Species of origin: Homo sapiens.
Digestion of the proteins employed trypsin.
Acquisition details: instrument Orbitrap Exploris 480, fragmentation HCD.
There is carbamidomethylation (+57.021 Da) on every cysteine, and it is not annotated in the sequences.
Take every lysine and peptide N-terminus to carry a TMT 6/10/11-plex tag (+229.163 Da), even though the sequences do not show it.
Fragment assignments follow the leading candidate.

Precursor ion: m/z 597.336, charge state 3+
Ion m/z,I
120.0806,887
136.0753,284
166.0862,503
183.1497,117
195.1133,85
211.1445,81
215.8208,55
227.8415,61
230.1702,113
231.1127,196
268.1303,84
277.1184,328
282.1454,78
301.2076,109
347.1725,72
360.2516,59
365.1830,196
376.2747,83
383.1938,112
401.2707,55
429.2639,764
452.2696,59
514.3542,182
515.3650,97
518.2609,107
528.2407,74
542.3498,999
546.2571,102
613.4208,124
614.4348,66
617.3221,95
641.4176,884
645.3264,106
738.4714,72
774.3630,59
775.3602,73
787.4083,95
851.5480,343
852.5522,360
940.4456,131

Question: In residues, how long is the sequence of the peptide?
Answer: 14 residues in total.

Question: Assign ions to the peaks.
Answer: 166.0862 [y1 +F], 301.2076 [b1 +A], 429.2639 [b2 +Q], 542.3498 [b3 +L], 641.4176 [b4 +V], 738.4714 [b5 +P], 851.5480 [b6 +L], 277.1184 [y2-H2O], 401.2707 [a2], 514.3542 [a3], 613.4208 [a4], 183.1497 [int(PL-CO)], 195.1133 [int(PP)], 211.1445 [int(PL)], 282.1454 [int(PPS)], 383.1938 [int(PPST)], 546.2571 [int(PPSTY)], 645.3264 [int(PPSTYV)], 120.0806 [immonium F], 136.0753 [immonium Y], 230.1702 [whole tag], 852.5522 [b6 isotope]

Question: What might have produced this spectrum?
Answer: AQLVPLPPSTYVEF
Reliability: confident

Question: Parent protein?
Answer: Alpha-2-HS-glycoprotein (AHSG, P02765), residues 188 to 201.

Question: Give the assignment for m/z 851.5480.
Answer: Peak m/z 851.5480 -> b6: the first 6 residues (AQLVPL), charge 1+.